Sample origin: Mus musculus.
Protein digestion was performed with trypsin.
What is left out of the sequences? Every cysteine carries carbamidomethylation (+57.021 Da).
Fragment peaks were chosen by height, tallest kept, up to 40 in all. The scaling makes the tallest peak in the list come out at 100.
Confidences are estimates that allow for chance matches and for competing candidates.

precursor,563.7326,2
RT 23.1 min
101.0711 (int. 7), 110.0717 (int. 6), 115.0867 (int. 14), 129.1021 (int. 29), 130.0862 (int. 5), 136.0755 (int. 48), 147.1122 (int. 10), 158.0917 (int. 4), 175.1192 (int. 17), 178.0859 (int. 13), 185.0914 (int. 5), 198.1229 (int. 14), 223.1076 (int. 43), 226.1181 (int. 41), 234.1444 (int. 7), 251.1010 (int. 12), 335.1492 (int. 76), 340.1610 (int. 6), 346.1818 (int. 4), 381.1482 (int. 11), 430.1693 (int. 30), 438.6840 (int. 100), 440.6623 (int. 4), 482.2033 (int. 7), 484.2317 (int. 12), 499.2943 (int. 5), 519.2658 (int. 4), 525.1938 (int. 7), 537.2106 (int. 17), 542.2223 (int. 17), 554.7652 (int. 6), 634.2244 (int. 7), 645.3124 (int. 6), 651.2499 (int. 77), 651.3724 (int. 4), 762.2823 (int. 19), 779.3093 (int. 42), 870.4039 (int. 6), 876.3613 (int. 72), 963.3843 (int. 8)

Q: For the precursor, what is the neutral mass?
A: Mass (neutral) 1125.451 Da, computed as (m/z − 1.00728) × 2.

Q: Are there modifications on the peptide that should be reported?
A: The answer is no.

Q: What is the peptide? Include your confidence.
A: YSPQNSDCR (99%)

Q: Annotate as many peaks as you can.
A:
immonium Q	101.0711
immonium Y	136.0755
y1-NH3	158.0917
y1	175.1192
int SP	185.0914
int PQ-CO	198.1229
a2	223.1076
int PQ	226.1181
b2	251.1010
y2	335.1492
int PQN	340.1610
y6-H2O++	381.1482
y7-NH3++	430.1693
y7++	438.6840
y8++	482.2033
y4	537.2106
int PQNSD	542.2223
y5-NH3	634.2244
y5	651.2499
y6-NH3	762.2823
y6	779.3093
y7	876.3613
y8	963.3843

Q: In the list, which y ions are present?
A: y1, y2, y4, y5, y6, y7 and y8.

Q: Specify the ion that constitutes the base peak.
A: m/z: 438.6840 | Ion: y7++ | Description: the last 7 residues (PQNSDCR), charge 2+